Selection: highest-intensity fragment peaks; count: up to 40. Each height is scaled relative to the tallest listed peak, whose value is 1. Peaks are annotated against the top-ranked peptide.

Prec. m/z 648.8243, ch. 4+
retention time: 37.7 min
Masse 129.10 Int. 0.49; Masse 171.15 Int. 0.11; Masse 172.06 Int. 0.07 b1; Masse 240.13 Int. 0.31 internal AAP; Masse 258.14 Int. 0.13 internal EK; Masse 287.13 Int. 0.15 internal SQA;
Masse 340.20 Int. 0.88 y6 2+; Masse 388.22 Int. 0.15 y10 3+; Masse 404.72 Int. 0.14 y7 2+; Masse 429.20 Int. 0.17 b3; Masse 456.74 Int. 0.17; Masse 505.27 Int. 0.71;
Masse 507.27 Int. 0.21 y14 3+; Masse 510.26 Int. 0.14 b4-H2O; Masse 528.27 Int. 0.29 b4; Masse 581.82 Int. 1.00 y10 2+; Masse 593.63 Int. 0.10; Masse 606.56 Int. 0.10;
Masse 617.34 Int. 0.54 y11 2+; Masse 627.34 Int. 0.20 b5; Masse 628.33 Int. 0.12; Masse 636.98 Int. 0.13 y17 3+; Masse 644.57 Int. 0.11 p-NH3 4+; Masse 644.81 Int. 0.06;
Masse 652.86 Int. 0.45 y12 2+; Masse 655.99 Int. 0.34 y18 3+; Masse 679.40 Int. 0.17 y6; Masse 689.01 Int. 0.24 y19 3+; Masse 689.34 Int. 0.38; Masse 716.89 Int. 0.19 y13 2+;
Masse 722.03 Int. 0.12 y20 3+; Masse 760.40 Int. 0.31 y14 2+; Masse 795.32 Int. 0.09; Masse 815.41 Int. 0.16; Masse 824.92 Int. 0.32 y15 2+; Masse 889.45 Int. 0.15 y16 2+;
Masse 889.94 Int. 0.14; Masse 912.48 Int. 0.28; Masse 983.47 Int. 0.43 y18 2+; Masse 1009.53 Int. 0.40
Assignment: [+42.0106]-EEKVVGMEESQAAPKEEPGPRPR 99%
Modified residues: acetylation on the N-terminus
Chemical formula: C109H178N32O39S
Mass error: +1.2 ppm
Protein: Protein phosphatase Slingshot homolog 3 (SSH3, Q8TE77)
Protein's organism: Homo sapiens

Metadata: The biological material was derived from Homo sapiens. The spectra were recorded with HCD fragmentation.